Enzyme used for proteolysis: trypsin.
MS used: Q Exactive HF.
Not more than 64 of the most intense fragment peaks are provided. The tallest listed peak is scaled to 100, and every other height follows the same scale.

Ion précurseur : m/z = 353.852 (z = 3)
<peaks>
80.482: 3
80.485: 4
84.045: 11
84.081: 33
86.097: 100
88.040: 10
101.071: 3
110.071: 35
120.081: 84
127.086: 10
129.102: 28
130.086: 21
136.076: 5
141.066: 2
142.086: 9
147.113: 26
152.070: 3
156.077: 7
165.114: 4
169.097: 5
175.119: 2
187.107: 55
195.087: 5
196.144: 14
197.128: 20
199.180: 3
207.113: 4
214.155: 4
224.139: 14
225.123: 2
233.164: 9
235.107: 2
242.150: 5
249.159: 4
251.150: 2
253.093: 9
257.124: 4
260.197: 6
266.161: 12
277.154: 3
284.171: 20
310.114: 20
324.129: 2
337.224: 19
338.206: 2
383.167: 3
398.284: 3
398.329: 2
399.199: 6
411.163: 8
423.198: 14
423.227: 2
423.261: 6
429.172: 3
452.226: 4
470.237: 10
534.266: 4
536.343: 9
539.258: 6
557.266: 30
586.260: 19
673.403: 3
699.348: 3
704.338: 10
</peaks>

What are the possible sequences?
DVDGHLYIK, 0.99

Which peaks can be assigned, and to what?
84.081 imm K-NH3; 86.097 imm L/I; 88.040 a1; 110.071 imm H; 129.102 y1-H2O; 130.086 y1-NH3; 136.076 imm Y; 147.113 y1; 187.107 a2; 260.197 y2; 310.114 DGH internal; 423.198 DGHL internal; 423.227 y7^2+; 423.261 y3; 536.343 y4; 673.403 y5
Probably co-isolated: QLLFSADHK/3 at m/z 353.52, with 242.150 b2; 284.171 y2; 399.199 y3; 470.237 y4; 557.266 y5; 704.338 y6